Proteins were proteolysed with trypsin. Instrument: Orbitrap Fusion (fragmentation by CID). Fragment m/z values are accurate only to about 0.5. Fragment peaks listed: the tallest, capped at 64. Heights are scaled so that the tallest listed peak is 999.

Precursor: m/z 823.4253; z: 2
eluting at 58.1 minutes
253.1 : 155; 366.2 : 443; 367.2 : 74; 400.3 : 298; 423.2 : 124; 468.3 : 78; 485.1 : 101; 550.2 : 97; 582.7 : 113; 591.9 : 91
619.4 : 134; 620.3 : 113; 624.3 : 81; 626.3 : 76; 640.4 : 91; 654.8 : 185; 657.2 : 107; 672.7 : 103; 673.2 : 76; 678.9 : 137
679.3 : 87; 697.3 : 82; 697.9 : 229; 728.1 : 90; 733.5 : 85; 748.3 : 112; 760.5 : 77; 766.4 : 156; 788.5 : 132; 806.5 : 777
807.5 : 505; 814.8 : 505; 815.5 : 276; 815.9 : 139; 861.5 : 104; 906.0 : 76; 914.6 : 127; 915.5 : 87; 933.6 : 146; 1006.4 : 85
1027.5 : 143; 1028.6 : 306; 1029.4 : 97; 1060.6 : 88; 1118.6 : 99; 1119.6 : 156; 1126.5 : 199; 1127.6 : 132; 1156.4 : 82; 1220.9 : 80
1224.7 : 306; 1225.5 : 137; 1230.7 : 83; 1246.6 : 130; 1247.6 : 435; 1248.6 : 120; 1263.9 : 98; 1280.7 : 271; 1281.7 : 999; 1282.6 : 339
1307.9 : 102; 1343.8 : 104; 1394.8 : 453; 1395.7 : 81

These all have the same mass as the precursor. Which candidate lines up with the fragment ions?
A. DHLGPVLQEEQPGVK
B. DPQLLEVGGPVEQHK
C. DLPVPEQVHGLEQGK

A; DHLGPVLQEEQPGVK. Matching the b and y ions to the spectrum gives 17 for A, 3 for B and 1 for C.

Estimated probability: 99%
Annotated peaks: 253.1 is b2+; 366.2 is b3+; 367.2 is b3+ iso1; 400.3 is y4+; 423.2 is b4+; 619.4 is b6+; 697.3 is y13++; 814.8 is precursor-H2O++; 914.6 is y8+; 915.5 is y8+ iso1; 1027.5 is y9+; 1118.6 is b10+; 1126.5 is y10+; 1127.6 is y10+ iso1; 1246.6 is b11+; 1280.7 is y12+